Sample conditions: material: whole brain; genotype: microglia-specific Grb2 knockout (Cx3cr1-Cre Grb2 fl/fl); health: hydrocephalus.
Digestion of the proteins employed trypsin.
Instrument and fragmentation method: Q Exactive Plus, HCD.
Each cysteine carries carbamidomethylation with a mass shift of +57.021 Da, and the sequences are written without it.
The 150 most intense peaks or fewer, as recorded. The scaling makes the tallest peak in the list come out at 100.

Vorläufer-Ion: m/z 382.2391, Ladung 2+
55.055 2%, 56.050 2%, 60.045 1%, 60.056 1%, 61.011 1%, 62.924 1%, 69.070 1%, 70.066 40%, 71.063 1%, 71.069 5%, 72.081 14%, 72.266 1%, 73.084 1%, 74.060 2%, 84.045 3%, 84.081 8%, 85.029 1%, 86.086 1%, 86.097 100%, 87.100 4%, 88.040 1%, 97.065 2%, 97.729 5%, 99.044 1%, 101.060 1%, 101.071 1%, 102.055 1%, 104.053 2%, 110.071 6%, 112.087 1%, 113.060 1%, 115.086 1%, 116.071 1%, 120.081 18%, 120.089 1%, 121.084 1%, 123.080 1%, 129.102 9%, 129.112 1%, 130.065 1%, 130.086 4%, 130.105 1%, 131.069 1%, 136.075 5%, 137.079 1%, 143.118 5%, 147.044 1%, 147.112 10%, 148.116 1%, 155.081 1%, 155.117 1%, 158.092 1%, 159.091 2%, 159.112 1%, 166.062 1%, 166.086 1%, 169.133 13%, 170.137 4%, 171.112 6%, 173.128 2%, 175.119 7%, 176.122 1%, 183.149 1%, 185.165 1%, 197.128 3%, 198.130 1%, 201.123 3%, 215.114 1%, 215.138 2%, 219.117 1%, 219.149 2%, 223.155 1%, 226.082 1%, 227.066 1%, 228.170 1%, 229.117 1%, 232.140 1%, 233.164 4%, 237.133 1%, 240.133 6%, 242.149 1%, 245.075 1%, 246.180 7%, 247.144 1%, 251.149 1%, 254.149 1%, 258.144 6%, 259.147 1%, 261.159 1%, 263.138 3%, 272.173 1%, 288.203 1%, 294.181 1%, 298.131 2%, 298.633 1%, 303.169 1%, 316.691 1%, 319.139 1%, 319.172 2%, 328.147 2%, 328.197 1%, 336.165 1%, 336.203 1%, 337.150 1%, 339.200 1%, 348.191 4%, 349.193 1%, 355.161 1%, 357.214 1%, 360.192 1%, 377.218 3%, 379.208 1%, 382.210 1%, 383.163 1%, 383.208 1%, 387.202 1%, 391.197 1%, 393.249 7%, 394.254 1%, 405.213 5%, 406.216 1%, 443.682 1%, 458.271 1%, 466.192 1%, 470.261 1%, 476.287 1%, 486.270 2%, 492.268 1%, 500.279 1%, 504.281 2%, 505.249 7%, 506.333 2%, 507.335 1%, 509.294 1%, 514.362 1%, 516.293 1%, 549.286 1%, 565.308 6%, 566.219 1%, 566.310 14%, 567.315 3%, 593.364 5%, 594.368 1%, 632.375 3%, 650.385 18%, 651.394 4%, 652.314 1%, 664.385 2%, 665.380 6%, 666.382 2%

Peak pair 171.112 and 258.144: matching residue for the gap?
A gap of 87.032 fits serine (S), residue mass 87.032.

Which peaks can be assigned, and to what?
147.112 = y1 +K, 246.180 = y2 +V, 393.249 = y3 +F, 506.333 = y4 +L, 593.364 = y5 +S, 650.385 = y6 +G, 171.112 = b2 +LG, 258.144 = b3 +S, 129.102 = y1-18, 130.086 = y1-17, 228.170 = y2-18, 632.375 = y6-18, 316.691 = y6-18(2+), 240.133 = b3-18, 143.118 = a2, 173.128 = int SL-28, 201.123 = int SL, 219.149 = int FV-28, 233.164 = int LF-28, 247.144 = int FV, 261.159 = int LF, 348.191 = int SLF, 405.213 = int GSLF, 60.045 = immonium S, 72.081 = immonium V, 84.081 = immonium K-17, 86.097 = immonium L/I, 120.081 = immonium F, 73.084 = immonium V 13C, 87.100 = immonium L/I 13C, 121.084 = immonium F 13C, 148.116 = y1 13C, 259.147 = b3 13C, 349.193 = int SLF 13C, 394.254 = y3 13C, 406.216 = int GSLF 13C, 507.335 = y4 13C, 594.368 = y5 13C, 651.394 = y6 13C

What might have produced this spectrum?
LGSLFVK, 99%

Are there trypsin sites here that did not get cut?
No.

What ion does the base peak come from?
The peak at m/z 86.097 belongs to immonium L/I, i.e. the immonium ion of leucine or isoleucine.